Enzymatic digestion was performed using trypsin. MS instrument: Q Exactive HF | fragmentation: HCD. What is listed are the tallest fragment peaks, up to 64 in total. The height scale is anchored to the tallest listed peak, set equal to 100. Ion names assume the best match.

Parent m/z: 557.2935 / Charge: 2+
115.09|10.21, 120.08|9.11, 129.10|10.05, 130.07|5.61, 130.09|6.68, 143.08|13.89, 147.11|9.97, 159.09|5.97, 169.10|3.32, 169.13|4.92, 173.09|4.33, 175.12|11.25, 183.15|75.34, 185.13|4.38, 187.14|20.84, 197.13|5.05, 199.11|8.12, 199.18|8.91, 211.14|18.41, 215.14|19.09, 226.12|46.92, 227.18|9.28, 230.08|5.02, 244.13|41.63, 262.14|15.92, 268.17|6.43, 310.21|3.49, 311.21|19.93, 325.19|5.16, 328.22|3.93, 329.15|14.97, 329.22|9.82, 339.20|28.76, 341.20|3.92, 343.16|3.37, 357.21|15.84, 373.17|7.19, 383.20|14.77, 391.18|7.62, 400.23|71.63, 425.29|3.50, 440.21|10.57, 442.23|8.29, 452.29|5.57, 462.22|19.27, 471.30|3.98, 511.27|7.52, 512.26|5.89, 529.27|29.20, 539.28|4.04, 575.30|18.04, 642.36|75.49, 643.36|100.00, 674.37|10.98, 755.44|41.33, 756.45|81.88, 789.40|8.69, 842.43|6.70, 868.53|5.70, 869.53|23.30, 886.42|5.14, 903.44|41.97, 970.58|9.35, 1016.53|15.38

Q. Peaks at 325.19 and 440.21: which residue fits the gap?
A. Peak-to-peak difference 115.02; matches aspartate (D), residue mass 115.03.

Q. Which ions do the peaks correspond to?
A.
* 147.11 = y1 +K
* 262.14 = y2 +D
* 391.18 = y3 +E
* 462.22 = y4 +A
* 575.30 = y5 +L
* 674.37 = y6 +V
* 789.40 = y7 +D
* 903.44 = y8 +N
* 1016.53 = y9 +I
* 211.14 = b2 +PI
* 325.19 = b3 +N
* 440.21 = b4 +D
* 539.28 = b5 +V
* 129.10 = y1-H2O
* 130.09 = y1-NH3
* 244.13 = y2-H2O
* 373.17 = y3-H2O
* 886.42 = y8-NH3
* 183.15 = a2
* 329.15 = NDV internal
* 343.16 = IND internal
* 442.23 = INDV internal

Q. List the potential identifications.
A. PINDVLAEDK 99%

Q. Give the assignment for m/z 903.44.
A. The ion observed at m/z 903.44 is y8. It represents the last 8 residues (NDVLAEDK), charge 1+.

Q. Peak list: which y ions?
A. y1, y2, y3, y4, y5, y6, y7, y8 and y9.

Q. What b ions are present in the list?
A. b2, b3, b4 and b5.